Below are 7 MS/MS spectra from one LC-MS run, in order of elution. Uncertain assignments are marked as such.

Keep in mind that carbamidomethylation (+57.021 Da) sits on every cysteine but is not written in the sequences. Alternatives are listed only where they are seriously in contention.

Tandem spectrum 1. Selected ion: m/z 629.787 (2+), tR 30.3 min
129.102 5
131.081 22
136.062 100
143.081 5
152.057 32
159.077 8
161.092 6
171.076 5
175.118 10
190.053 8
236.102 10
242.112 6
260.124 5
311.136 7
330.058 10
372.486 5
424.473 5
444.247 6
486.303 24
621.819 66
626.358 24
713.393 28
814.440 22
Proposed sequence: SATSTSAS[Phospho]PTLR
Estimated probability: 95%
Runners-up: none
Fragment ions: {"y7-H3PO4": 713.393, "y6-H3PO4": 626.358, "y4": 486.303, "a2": 131.081, "y8-H3PO4": 814.440, "y1": 175.118, "b2": 159.077, "b3-H2O": 242.112, "b3": 260.124}

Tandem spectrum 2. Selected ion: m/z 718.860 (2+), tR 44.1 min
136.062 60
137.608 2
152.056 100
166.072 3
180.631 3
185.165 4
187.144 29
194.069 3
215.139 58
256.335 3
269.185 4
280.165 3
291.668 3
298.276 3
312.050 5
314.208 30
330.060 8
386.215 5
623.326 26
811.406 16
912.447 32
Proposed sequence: TLVITSTPAS[Phospho]PNR
Estimated probability: 90%
Runners-up: none
Fragment ions: {"b2": 215.139, "y9-H3PO4": 912.447, "b3": 314.208, "a2": 187.144, "y6-H3PO4": 623.326, "y8-H3PO4": 811.406, "y3": 386.215}

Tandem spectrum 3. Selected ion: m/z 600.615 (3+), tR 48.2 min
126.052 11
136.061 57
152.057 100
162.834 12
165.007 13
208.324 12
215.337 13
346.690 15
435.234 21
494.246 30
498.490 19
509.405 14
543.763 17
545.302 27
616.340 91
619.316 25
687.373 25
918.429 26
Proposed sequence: [Acetyl]-AALHTTPDS[Phospho]PAAQLER
Estimated probability: 40%
Runners-up: [Acetyl]-AALHTT[Phospho]PDSPAAQLER, probability 35%; [Acetyl]-AALHT[Phospho]TPDSPAAQLER, probability 15%
Fragment ions for the leading candidate: {"y5": 616.340, "y4": 545.302, "b9-H3PO4": 918.429, "y6": 687.373, "b6-H2O": 619.316, "b4": 435.234, "b11-H3PO4(2+)": 543.763}

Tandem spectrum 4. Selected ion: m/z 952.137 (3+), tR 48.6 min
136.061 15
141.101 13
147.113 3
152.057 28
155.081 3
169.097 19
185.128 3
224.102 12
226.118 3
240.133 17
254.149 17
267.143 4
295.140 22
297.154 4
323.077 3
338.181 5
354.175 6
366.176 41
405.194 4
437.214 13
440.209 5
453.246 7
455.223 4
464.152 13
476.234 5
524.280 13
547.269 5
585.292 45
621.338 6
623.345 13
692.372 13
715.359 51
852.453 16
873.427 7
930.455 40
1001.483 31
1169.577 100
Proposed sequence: LASVPAGGAVAVSAAPGS[Phospho]AAPAAGSAPAAAEEK
Estimated probability: 45%
Runners-up: LAS[Phospho]VPAGGAVAVSAAPGSAAPAAGSAPAAAEEK, probability 30%; LASVPAGGAVAVS[Phospho]AAPGSAAPAAGSAPAAAEEK, probability 15%
Fragment ions for the leading candidate: {"y13": 1169.577, "y7": 715.359, "y13(2+)": 585.292, "y10": 930.455, "y11": 1001.483, "internal-PA": 169.097, "internal-AAP": 240.133, "b3-H2O": 254.149, "internal-PGS[Phospho]AA": 464.152, "y9(2+)": 437.214, "internal-PA-CO": 141.101, "y9": 873.427, "internal-PAGGAV": 453.246, "internal-PAGGA": 354.175, "y5": 547.269, "y4": 476.234, "internal-PAAAE": 440.209, "internal-PAAGSA": 455.223, "y3": 405.194, "internal-AAPG": 297.154, "internal-PAG": 226.118, "b2": 185.128, "internal-PG": 155.081, "y1": 147.113}

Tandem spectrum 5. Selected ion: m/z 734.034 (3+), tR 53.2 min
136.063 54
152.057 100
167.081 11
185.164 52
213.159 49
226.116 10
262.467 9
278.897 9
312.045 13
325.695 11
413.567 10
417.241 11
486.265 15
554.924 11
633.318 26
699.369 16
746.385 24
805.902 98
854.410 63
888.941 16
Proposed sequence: VIIPS[Phospho]PPKDDSPQLSEELR
Estimated probability: 90%
Runners-up: none
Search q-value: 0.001
Fragment ions: {"y14(2+)": 805.902, "a2": 185.164, "b2": 213.159, "y5": 633.318, "y16-H3PO4(2+)": 888.941, "y3": 417.241, "internal-PQ": 226.116}

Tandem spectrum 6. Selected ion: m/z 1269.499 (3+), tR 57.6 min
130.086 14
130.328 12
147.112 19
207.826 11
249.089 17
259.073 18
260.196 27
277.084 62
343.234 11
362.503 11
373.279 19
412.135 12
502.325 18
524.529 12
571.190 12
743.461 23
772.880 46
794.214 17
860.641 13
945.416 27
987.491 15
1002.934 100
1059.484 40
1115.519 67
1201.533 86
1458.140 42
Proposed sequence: M[Oxidation]ES[Phospho]EGGADDSAEEGDLLDDDDNEDRGDDQLELIK
Estimated probability: 45%
Runners-up: M[Oxidation]ESEGGADDS[Phospho]AEEGDLLDDDDNEDRGDDQLELIK, probability 40%
Fragment ions for the leading candidate: {"y17(2+)": 1002.934, "b2": 277.084, "y13(2+)": 772.880, "y18(2+)": 1059.484, "y2": 260.196, "y16(2+)": 945.416, "y6": 743.461, "y1": 147.112, "y3": 373.279, "b2-H2O": 259.073, "y4": 502.325, "a2": 249.089, "y1-NH3": 130.086}

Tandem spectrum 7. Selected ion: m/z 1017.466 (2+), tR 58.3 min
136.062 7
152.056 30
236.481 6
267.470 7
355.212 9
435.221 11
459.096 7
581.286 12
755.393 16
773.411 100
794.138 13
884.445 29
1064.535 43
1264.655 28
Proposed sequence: LSCS[Phospho]ELSLYQPLQNSSK
Estimated probability: 45%
Runners-up: LS[Phospho]CSELSLYQPLQNSSK, probability 45%
Fragment ions for the leading candidate: {"y7": 773.411, "y9": 1064.535, "y8-NH3": 884.445, "y11": 1264.655, "y7-H2O": 755.393, "y4": 435.221}

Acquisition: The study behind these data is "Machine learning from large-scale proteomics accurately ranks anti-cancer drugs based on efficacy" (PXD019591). Species: Homo sapiens. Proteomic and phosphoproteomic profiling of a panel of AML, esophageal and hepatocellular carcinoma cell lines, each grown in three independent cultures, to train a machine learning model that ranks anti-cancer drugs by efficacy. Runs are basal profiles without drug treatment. Sample details: material: cancer cell line. The proteins were cleaved with trypsin. Tandem mass spectra were obtained on Q Exactive Plus.